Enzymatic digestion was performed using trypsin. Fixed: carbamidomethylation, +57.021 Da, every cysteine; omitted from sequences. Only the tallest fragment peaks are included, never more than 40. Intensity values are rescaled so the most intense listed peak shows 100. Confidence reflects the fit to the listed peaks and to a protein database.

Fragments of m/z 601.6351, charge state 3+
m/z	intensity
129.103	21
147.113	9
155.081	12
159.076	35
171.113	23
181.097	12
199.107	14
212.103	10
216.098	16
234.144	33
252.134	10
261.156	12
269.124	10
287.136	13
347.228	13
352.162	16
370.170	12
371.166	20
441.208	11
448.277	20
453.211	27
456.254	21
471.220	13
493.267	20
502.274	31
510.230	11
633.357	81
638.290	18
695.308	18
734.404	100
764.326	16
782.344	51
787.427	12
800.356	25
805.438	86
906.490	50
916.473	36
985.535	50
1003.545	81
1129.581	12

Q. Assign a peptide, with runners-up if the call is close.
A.
  TGGPGTGQGSPTATGQTISK 99%

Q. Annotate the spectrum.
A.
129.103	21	y(1)-H2O
147.113	9	y(1)
155.081	12	internal-GP
159.076	35	b(2)
171.113	23	internal-PT-CO
181.097	12	internal-PT-H2O
199.107	14	internal-PT
212.103	10	internal-GGP
216.098	16	b(3)
234.144	33	y(2)
252.134	10	?
261.156	12	?
269.124	10	internal-GGPG
287.136	13	internal-TGQ
347.228	13	y(3)
352.162	16	b(5)-H2O
370.170	12	b(5)
371.166	20	?
441.208	11	internal-PGTGQ
448.277	20	y(4)
453.211	27	b(6)-H2O
456.254	21	?
471.220	13	b(6)
493.267	20	y(10)-H2O++
502.274	31	y(10)++
510.230	11	b(7)-H2O
633.357	81	y(6)
638.290	18	b(8)-H2O
695.308	18	b(9)-H2O
734.404	100	y(7)
764.326	16	?
782.344	51	b(10)-H2O
787.427	12	y(8)-H2O
800.356	25	b(10)
805.438	86	y(8)
906.490	50	y(9)
916.473	36	?
985.535	50	y(10)-H2O
1003.545	81	y(10)
1129.581	12	y(12)-H2O

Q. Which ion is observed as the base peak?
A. m/z 734.404 is y(7): the last 7 residues (TGQTISK), charge 1+.

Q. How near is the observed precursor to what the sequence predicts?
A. Error in ppm: +1.6 (calculated m/z 601.6341).

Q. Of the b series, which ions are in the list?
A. b2, b3, b5, b6 and b10.

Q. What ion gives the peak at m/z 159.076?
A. m/z 159.076 is due to b(2), that is, the first 2 residues (TG), charge 1+.